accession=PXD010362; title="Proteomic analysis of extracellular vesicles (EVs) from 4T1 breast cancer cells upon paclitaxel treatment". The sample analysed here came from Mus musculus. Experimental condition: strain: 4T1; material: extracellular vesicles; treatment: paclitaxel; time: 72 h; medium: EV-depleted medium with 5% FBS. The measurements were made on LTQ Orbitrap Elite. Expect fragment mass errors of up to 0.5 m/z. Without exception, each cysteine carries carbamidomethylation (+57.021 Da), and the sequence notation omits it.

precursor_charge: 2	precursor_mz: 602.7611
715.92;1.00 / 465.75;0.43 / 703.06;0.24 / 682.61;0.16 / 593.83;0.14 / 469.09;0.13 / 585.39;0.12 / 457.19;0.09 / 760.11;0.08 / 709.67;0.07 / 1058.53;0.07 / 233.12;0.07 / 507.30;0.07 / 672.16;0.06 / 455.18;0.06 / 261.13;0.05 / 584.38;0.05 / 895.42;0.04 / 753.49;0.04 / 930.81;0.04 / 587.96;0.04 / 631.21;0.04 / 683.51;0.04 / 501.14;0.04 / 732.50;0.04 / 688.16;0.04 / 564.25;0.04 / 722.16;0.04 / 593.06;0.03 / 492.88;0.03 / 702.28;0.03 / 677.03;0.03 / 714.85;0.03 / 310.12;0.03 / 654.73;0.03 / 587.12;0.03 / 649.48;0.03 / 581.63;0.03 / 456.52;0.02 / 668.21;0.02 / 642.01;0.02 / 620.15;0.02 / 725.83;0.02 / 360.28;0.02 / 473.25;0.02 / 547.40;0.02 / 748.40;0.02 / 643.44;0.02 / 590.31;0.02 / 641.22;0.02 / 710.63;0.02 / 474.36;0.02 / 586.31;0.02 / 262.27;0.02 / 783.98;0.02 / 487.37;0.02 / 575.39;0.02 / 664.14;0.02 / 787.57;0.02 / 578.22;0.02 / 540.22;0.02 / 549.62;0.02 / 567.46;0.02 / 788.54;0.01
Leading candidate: [Ammonia-loss]-CMPTFQFYK
How sure: firm
PTMs: ammonia loss on the N-terminus
Precursor error: -1.4 ppm
Precursor neutral mass: 1203.508 Da
Order not fixed by the main ion series: C1-M2, P3-T4
Peak identities:
- 310.12: y2
- 455.18: b4-H2O
- 457.19: y3
- 465.75: y7++
- 473.25: b4
- 585.39: y4
- 586.31: y4 13C
- 593.83: p-H2O++
- 732.50: y5
- 748.40: b6
- 895.42: b7
- 1058.53: b8